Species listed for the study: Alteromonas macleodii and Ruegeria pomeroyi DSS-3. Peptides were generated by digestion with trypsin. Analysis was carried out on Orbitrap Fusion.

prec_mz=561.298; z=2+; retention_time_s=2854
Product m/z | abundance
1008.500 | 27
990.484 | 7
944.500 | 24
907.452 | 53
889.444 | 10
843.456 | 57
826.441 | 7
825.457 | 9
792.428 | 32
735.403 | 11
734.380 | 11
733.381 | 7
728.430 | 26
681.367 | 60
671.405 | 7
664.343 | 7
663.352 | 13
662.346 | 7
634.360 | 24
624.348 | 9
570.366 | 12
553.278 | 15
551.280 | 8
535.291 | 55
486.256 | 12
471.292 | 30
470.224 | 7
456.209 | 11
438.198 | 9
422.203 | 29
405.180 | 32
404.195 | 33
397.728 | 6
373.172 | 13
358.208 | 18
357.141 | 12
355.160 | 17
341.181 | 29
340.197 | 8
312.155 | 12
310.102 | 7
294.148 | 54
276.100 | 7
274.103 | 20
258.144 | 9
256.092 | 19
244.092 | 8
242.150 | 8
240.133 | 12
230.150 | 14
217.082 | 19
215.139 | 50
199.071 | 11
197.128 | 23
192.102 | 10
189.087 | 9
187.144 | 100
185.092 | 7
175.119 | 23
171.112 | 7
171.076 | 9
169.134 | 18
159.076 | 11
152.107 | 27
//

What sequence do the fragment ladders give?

For precursor m/z 561.298 and charge 2+: neutral mass 1120.581 Da.

Beginning at water plus a proton (19.018), read the y ions from the C-terminus:
y2 294.148: +275.130 = a gap consistent with F + Q, or K + M(+15.99)
y3 422.203: +128.055 = Q
y4 535.291: +113.088 = L/I
y5 634.360: +99.069 = V
y6 735.403: +101.043 = T
y7 792.428: +57.025 = G
y8 907.452: +115.024 = D
y9 1008.500: +101.048 = T
Last y ion to whole peptide (MH+): 113.09 = L/I

These singly charged ions give only part of the sequence: LTDGTVLQ{275.130}. Any L could be I.

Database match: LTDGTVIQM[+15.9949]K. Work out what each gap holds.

M[+15.9949]K accounts for the 275.130 gap (calc. 275.130).
Total: 1120.580 Da calculated, 1120.581 Da from the precursor.

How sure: 0.99
Fragment annotation:
294.148	y2
422.203	y3
535.291	y4
634.360	y5
735.403	y6
792.428	y7
907.452	y8
1008.500	y9
215.139	b2
230.150	y2-CH4SO
358.208	y3-CH4SO
404.195	y3-H2O
405.180	y3-NH3
471.292	y4-CH4SO
671.405	y6-CH4SO
728.430	y7-CH4SO
843.456	y8-CH4SO
889.444	y8-H2O
944.500	y9-CH4SO
990.484	y9-H2O
197.128	b2-H2O
312.155	b3-H2O
470.224	b5-H2O
187.144	a2
159.076	GT internal
189.087	TD-CO internal
199.071	TD-H2O internal
217.082	TD internal
240.133	GTV-H2O internal
242.150	IQ internal
256.092	TDG-H2O internal
258.144	GTV internal
274.103	TDG internal
276.100	QM[+15.9949] internal
373.172	DGTV internal